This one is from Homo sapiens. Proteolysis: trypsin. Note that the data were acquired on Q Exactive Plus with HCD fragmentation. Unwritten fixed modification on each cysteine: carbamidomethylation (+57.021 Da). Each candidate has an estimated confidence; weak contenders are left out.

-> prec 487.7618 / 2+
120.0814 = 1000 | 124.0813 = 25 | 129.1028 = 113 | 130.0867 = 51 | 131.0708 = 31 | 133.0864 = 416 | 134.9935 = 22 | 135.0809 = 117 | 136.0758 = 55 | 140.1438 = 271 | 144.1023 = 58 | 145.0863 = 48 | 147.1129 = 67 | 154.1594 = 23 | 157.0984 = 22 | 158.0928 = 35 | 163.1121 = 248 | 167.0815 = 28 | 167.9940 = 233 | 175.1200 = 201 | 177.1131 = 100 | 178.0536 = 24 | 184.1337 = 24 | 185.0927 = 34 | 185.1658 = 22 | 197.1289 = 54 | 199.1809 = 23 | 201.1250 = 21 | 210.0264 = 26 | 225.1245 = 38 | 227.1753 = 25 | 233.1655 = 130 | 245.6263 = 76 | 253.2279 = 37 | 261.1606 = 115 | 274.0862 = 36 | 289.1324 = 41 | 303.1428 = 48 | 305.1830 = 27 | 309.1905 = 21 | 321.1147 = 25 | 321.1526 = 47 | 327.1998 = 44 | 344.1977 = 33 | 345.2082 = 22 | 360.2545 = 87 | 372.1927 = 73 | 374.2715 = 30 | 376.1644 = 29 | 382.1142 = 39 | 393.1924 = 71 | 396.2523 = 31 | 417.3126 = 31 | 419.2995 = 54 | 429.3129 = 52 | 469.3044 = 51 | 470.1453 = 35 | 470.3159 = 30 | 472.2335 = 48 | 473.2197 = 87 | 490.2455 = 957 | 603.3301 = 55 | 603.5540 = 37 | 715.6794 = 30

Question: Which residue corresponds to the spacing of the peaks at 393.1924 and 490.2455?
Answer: The peaks are 97.0531 apart, matching proline (P) with residue mass 97.0528.

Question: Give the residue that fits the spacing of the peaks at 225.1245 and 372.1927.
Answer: Delta = 147.0682; match: phenylalanine (F) (residue mass 147.0684).

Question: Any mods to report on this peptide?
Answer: The answer is yes: cyclisation to pyroglutamate on the N-terminus.

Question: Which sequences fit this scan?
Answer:
* [Gln->pyro-Glu]-QLFLPSMR [99%]

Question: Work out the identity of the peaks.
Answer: 120.0814 = F immonium, 490.2455 = y(4), 175.1200 = y(1), 233.1655 = internal LF-CO, 261.1606 = internal LF, 473.2197 = y(4)-NH3, 245.6263 = y(4)^2+, 372.1927 = b(3), 393.1924 = y(3), 603.3301 = y(5), 197.1289 = a(2), 472.2335 = y(4)-H2O, 289.1324 = y(2)-NH3, 225.1245 = b(2), 158.0928 = y(1)-NH3, 185.0927 = internal PS, 344.1977 = a(3), 376.1644 = y(3)-NH3, 167.0815 = internal PS-H2O, 157.0984 = internal PS-CO